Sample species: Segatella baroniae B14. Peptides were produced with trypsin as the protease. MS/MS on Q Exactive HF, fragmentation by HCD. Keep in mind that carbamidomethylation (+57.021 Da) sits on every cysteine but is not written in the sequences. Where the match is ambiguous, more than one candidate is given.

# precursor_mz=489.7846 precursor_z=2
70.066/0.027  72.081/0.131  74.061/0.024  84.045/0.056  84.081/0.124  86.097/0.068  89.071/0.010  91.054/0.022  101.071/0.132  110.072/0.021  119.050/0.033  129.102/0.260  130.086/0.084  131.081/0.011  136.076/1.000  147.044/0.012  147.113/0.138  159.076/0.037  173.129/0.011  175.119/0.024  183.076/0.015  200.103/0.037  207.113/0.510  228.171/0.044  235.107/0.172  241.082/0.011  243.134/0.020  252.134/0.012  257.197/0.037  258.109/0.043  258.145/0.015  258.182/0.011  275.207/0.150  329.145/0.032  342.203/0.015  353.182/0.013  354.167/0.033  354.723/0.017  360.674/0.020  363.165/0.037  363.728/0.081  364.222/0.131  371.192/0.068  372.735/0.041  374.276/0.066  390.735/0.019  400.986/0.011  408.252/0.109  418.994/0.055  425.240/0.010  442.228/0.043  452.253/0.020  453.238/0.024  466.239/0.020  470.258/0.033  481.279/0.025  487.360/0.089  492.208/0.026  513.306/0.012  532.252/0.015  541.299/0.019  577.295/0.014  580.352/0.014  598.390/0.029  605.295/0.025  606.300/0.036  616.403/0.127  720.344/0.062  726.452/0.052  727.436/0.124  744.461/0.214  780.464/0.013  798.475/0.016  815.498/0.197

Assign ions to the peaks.
136.08 -> imm. Y | 207.11 -> a2+ | 129.10 -> y1-H2O+ | 744.46 -> y6+ | 815.50 -> y7+ | 235.11 -> b2+ | 275.21 -> y2+ | 147.11 -> y1+ | 101.07 -> imm. Q | 72.08 -> imm. V | 364.22 -> y6-NH3++ | 616.40 -> y5+ | 84.08 -> imm. K-NH3 | 727.44 -> y6-NH3+ | 408.25 -> y7++ | 487.36 -> y4+ | 130.09 -> y1-NH3+ | 363.73 -> y6-H2O++ | 371.19 -> internal QEL | 86.10 -> imm. L/I | 374.28 -> y3+ | 84.05 -> imm. E-H2O | 726.45 -> y6-H2O+ | 228.17 -> internal VK | 442.23 -> internal AQEL | 258.11 -> internal QE | 372.74 -> y6++ | 363.17 -> b3+ | 200.10 -> internal AQ | 257.20 -> y2-H2O+ | 470.26 -> internal QELV | 329.15 -> internal AQE | 598.39 -> y5-H2O+ | 492.21 -> b4+ | 605.30 -> b5+ | 243.13 -> internal EL | 798.48 -> y7-NH3+ | 342.20 -> internal ELV | 577.30 -> a5+ | 353.18 -> internal QEL-H2O | 258.18 -> y2-NH3+

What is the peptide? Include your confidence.
YAQELVKK - 0.99

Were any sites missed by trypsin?
1, after K7.